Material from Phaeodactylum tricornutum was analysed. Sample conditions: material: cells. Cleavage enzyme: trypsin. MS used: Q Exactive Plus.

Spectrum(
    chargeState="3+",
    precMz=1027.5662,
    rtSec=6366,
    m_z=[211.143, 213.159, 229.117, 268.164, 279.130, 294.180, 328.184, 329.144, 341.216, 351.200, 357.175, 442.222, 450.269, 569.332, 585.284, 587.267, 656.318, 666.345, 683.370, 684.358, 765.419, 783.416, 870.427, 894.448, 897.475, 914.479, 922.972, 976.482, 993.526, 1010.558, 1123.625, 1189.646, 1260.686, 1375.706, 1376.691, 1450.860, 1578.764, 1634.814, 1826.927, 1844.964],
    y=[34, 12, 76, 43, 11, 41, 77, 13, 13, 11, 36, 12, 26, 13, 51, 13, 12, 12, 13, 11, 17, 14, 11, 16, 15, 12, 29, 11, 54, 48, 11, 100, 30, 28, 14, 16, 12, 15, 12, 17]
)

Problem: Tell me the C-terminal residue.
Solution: K, that is, lysine.

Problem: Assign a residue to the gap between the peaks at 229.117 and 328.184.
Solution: Observed 99.067, residue mass 99.068, matched to valine (V).

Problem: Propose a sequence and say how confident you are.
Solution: DLVLQDVNILLPLGTTDAPVVESIDGVFK (prob. 0.99)

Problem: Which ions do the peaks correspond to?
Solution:
1189.646 y11+
328.184 b3+
229.117 b2+
993.526 y9+
585.284 internal PLGTTD
1010.558 b9+
268.164 internal PLG
294.180 y2+
357.175 internal LQD
211.143 internal LP
1260.686 y12+
922.972 y18++
1375.706 y13+
450.269 y4+
1844.964 y18+
765.419 y7+
894.448 y8+
1634.814 y16+
897.475 b8+
783.416 b7+
341.216 internal VLQ
329.144 internal DVN
569.332 b5+
213.159 internal LV
914.479 y18-NH3++
666.345 b6-H2O+
1826.927 y18-H2O+
684.358 b6+
1123.625 b10+
976.482 y9-NH3+

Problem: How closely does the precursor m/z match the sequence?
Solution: From the calculated m/z, 1027.5637, an error of +2.4 ppm follows.

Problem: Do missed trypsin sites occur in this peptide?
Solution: No.

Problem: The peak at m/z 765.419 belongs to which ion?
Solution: That's y7+ at m/z 765.419, in other words the last 7 residues (SIDGVFK), charge 1+.